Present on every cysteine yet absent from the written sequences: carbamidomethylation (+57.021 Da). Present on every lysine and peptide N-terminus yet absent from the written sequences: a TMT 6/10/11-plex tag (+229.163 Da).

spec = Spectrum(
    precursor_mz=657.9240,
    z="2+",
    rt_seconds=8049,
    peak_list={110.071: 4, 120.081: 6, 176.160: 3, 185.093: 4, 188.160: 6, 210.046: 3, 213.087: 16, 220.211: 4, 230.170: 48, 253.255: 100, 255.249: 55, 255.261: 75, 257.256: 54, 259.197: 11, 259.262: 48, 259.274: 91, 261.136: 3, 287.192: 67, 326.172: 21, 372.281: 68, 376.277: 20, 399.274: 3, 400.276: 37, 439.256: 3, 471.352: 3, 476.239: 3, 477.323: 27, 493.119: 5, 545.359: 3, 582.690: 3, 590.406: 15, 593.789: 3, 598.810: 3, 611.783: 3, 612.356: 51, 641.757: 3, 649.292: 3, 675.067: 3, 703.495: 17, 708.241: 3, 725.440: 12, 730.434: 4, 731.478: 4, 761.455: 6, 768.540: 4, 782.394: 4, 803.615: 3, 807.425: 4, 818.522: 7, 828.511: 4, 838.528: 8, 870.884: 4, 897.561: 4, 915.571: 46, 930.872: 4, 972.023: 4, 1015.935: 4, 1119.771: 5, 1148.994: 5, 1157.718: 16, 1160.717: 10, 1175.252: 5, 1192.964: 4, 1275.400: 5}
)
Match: GIPDLLTK 0.99
Mods: only the fixed ones
Chemical formula: C55[13C]8H109N11[15N]2O16
Calculated monoisotopic mass: 1313.8324 Da
Error: +0.8 ppm
Matched intensity: 43%
Bonds covered: 7 of 7
Neutral mass: 1313.833 Da
Order taken from the database: none
Assigned peaks: 372.281 a2, 287.192 b1, 612.356 b4, 230.170 cleaved tag, 915.571 y6, 400.276 b2, 477.323 y2, 326.172 internal IPD, 376.277 y1, 703.495 y4, 590.406 y3, 725.440 b5, 259.197 a1, 838.528 b6, 818.522 y5, 897.561 y6-H2O, 439.256 internal IPDL

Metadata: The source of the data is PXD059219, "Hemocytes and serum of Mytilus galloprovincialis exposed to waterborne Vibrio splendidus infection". This one is from Mytilus galloprovincialis. The sample: run type: fraction series; material: hemocytes; tmt mix: 5 control and 5 Vibrio splendidus infected pools; fraction: high pH fraction 7. For digestion, trypsin was used. Instrument of acquisition: LTQ Orbitrap Elite.